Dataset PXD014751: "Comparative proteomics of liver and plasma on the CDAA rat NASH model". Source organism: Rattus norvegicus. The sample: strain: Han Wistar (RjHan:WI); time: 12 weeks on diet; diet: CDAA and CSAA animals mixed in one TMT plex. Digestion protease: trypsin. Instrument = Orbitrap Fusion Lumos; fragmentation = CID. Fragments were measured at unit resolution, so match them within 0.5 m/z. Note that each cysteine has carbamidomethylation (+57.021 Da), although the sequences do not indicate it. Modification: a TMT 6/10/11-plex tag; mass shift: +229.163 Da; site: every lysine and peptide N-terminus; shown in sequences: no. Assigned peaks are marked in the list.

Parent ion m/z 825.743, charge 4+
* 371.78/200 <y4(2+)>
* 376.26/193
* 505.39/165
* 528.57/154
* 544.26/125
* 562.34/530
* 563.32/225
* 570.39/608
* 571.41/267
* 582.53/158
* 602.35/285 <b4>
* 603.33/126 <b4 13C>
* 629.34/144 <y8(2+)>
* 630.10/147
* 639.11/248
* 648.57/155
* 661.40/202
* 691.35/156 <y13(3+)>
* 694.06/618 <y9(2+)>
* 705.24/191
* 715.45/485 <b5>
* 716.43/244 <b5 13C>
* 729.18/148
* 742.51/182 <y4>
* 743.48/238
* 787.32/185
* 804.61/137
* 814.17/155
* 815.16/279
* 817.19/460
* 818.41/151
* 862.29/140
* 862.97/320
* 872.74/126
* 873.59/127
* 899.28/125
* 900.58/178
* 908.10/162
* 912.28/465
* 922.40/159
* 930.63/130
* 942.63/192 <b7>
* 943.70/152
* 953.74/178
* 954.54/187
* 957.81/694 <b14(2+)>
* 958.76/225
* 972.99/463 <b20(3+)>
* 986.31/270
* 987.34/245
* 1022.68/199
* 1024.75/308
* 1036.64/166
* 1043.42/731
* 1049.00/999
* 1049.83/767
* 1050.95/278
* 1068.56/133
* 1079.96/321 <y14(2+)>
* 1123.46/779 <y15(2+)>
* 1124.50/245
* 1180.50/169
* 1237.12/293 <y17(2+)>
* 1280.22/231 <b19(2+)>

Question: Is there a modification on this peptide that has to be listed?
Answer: Nope.

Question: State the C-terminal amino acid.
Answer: Arginine, R.

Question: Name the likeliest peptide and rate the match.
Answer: GTTLIINLSSVLKDETVWEKPLR
Conf.: 99%

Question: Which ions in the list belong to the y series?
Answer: y4, y8, y9, y13, y14, y15 and y17.

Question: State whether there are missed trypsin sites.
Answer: The enzyme failed to cut after K13, giving a count of 1.

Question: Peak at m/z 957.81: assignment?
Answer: You are looking at b14(2+) at m/z 957.81, which corresponds to the first 14 residues (GTTLIINLSSVLKD), charge 2+.

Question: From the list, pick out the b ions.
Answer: b4, b5, b7, b14, b19 and b20.